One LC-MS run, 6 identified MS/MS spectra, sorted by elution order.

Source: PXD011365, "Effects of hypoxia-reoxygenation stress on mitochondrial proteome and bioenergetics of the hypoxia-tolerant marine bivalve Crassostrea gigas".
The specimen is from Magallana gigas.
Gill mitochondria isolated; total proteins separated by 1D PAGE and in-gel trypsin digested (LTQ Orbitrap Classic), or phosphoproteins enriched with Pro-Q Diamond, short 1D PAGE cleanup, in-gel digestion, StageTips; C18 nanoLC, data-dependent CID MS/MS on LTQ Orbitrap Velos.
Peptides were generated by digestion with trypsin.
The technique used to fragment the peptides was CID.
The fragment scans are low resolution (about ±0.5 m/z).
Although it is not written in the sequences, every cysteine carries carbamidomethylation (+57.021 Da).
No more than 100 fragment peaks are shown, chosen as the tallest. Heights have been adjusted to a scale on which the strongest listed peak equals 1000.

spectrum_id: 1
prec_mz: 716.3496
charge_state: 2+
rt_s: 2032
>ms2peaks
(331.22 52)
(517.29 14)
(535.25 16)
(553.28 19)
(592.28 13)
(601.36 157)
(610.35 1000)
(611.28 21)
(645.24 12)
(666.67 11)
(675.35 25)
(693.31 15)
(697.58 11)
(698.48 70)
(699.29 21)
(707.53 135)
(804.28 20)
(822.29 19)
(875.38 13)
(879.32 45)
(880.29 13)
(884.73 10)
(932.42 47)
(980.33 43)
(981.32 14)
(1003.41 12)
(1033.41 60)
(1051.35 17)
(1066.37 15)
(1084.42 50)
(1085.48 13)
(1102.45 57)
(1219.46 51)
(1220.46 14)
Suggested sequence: VLPAATGTGEEDSGK 0.99
Peak annotations: 553.28 is b6+, 592.28 is b7-H2O+, 601.36 is y13-H2O++, 610.35 is b7+, 611.28 is b7+ isotope, 693.31 is b8-H2O+, 707.53 is p-H2O++, 804.28 is y8-H2O+, 980.33 is y10+, 981.32 is y10+ isotope, 1033.41 is y11-H2O+, 1219.46 is y13+, 1220.46 is y13+ isotope

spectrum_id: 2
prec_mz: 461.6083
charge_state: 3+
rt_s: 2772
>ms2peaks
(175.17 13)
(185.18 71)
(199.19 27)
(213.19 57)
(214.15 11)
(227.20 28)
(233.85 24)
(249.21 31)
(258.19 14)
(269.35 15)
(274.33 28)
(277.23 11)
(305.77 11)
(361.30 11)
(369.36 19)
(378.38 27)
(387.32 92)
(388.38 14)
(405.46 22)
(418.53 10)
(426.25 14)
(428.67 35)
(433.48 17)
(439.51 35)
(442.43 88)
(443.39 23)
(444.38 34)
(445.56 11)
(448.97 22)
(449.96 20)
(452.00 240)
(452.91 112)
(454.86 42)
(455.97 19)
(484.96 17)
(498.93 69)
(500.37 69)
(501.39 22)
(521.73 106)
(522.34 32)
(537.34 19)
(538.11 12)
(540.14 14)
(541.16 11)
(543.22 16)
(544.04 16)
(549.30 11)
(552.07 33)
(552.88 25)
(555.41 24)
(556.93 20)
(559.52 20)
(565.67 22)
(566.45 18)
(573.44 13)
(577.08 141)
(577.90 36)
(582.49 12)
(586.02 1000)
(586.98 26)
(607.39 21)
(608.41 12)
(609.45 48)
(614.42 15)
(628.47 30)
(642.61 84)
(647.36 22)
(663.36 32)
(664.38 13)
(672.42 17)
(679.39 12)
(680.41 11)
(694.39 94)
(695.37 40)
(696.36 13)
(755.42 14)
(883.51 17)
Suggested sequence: GQQLLQSQLLVR 0.90
Peak annotations: 274.33 is y2+, 378.38 is b7++, 387.32 is y3+, 388.38 is y3+ isotope, 442.43 is b8++, 498.93 is b9++, 500.37 is y4+, 501.39 is y4+ isotope, 522.34 is b5-H2O+, 555.41 is b10++, 628.47 is y5+, 663.36 is y11++

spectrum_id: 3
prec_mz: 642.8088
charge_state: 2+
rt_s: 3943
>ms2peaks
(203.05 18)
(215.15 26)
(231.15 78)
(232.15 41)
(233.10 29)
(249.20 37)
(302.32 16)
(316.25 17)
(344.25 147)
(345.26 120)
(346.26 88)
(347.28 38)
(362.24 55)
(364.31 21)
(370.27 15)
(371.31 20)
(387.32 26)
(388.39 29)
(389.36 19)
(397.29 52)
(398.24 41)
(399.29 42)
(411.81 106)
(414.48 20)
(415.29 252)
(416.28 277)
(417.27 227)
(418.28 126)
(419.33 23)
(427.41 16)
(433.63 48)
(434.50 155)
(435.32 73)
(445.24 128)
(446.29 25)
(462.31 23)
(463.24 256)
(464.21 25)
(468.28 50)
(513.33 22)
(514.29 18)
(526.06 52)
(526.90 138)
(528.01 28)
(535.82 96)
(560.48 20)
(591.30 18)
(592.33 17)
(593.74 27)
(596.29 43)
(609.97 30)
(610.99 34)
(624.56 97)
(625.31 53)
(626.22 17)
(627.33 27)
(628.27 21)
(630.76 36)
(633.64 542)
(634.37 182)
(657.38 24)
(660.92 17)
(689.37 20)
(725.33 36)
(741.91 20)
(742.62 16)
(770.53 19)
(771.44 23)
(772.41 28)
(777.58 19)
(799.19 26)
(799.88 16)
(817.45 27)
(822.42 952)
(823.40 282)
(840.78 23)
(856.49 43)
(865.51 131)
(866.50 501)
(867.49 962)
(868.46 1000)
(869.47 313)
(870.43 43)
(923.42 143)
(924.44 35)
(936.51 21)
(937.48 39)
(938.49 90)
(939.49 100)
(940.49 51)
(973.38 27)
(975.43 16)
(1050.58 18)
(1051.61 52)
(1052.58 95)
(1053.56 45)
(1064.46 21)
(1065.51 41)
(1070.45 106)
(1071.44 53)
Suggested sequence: VDFTPEGAGTYK 0.99
Peak annotations: 215.15 is b2+, 344.25 is b3-H2O+, 362.24 is b3+, 411.81 is y8++, 445.24 is b4-H2O+, 446.29 is b4-H2O+ isotope, 463.24 is b4+, 464.21 is b4+ isotope, 468.28 is y4+, 526.90 is y10-H2O++, 535.82 is y10++, 596.29 is y6+, 633.64 is p-H2O++, 689.37 is b6+, 725.33 is y7+, 817.45 is b8+, 822.42 is y8+, 823.40 is y8+ isotope, 856.49 is b9-H2O+, 923.42 is y9+, 924.44 is y9+ isotope, 1052.58 is y10-H2O+, 1070.45 is y10+, 1071.44 is y10+ isotope

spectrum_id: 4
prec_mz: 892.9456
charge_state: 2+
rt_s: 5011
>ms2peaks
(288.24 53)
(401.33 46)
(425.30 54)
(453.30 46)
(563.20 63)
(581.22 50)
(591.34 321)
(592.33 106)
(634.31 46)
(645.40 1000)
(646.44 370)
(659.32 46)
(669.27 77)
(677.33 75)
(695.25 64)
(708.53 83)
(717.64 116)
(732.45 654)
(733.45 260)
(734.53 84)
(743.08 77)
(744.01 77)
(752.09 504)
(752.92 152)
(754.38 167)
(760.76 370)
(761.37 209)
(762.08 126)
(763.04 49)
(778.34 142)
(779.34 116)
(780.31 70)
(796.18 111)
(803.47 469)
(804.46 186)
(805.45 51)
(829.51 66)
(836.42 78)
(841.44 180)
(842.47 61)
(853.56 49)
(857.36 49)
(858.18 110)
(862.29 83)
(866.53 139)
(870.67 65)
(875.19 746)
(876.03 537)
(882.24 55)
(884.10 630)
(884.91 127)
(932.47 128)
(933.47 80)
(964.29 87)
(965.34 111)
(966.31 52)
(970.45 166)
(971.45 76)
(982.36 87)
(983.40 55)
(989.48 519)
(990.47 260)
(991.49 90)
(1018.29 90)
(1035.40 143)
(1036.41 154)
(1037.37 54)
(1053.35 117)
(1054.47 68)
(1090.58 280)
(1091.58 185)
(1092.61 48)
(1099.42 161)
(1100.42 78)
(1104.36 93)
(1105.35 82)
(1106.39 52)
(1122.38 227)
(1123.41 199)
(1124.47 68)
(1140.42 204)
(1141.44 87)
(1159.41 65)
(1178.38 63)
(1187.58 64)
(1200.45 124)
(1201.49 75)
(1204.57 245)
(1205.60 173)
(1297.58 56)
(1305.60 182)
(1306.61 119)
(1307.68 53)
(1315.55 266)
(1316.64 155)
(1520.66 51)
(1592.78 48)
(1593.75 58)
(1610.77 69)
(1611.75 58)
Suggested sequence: TYSQTNTGEASPFLIR 0.99
Peak annotations: 288.24 is y2+, 401.33 is y3+, 563.20 is b5-H2O+, 581.22 is b5+, 645.40 is y5+, 646.44 is y5+ isotope, 677.33 is b6-H2O+, 695.25 is b6+, 708.53 is y13-H2O++, 717.64 is y13++, 732.45 is y6+, 733.45 is y6+ isotope, 752.09 is y14-H2O++, 760.76 is y14++, 778.34 is b7-H2O+, 796.18 is b7+, 803.47 is y7+, 804.46 is y7+ isotope, 836.42 is b8-NH3+, 884.10 is p-H2O++, 932.47 is y8+, 933.47 is y8+ isotope, 964.29 is b9-H2O+, 965.34 is b9-NH3+, 966.31 is b9-NH3+ isotope, 982.36 is b9+, 983.40 is b9+ isotope, 989.48 is y9+, 990.47 is y9+ isotope, 1035.40 is b10-H2O+, 1036.41 is b10-NH3+, 1037.37 is b10-NH3+ isotope, 1053.35 is b10+, 1054.47 is b10+ isotope, 1090.58 is y10+, 1091.58 is y10+ isotope, 1122.38 is b11-H2O+, 1140.42 is b11+, 1141.44 is b11+ isotope, 1187.58 is y11-NH3+, 1204.57 is y11+, 1205.60 is y11+ isotope, 1305.60 is y12+, 1306.61 is y12+ isotope, 1520.66 is y14+, 1592.78 is b15-H2O+, 1593.75 is b15-NH3+, 1610.77 is b15+, 1611.75 is b15+ isotope

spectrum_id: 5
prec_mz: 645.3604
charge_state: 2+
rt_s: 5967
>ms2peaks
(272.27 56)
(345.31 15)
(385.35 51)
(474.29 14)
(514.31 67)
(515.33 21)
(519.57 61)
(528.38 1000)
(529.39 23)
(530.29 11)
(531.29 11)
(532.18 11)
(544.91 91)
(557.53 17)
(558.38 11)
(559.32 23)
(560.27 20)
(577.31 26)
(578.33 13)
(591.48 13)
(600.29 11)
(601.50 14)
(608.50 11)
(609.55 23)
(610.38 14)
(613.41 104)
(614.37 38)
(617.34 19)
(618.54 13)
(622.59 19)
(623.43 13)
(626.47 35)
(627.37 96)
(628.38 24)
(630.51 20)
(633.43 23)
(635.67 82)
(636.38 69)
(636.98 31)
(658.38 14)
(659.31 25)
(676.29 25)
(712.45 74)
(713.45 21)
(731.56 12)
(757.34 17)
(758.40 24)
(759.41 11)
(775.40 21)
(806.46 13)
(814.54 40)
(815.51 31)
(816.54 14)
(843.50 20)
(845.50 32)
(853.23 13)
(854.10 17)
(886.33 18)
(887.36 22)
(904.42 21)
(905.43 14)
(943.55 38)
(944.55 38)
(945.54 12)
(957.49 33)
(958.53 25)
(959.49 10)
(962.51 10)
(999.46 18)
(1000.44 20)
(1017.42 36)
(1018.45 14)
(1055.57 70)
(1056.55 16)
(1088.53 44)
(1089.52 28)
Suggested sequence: SFPLNTDVGVLK 0.99
Peak annotations: 528.38 is y10++, 559.32 is b5+, 613.41 is y6-NH3+, 614.37 is y6-NH3+ isotope, 630.51 is y6+, 636.38 is p-H2O++, 758.40 is b7-NH3+, 759.41 is b7-NH3+ isotope, 775.40 is b7+, 845.50 is y8+, 1055.57 is y10+, 1056.55 is y10+ isotope

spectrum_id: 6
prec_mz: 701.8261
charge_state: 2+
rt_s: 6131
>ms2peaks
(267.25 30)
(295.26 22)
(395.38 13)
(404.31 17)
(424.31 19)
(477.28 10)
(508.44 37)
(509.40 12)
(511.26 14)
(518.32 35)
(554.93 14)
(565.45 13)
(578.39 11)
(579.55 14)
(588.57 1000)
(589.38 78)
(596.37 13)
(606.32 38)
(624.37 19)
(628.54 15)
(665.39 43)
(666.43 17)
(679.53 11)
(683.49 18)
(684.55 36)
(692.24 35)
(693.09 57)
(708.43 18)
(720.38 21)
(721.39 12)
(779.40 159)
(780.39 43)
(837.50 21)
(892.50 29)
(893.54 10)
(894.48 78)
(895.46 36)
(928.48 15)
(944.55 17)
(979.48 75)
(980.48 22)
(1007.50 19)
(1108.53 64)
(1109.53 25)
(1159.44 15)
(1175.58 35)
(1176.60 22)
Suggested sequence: FFESINFNCPK 0.99
Peak annotations: 267.25 is a2+, 295.26 is b2+, 518.32 is y4+, 606.32 is b5-H2O+, 624.37 is b5+, 665.39 is y5+, 666.43 is y5+ isotope, 693.09 is p-H2O++, 720.38 is b6-H2O+, 779.40 is y6+, 780.39 is y6+ isotope, 892.50 is y7+, 893.54 is y7+ isotope, 979.48 is y8+, 980.48 is y8+ isotope, 1108.53 is y9+, 1109.53 is y9+ isotope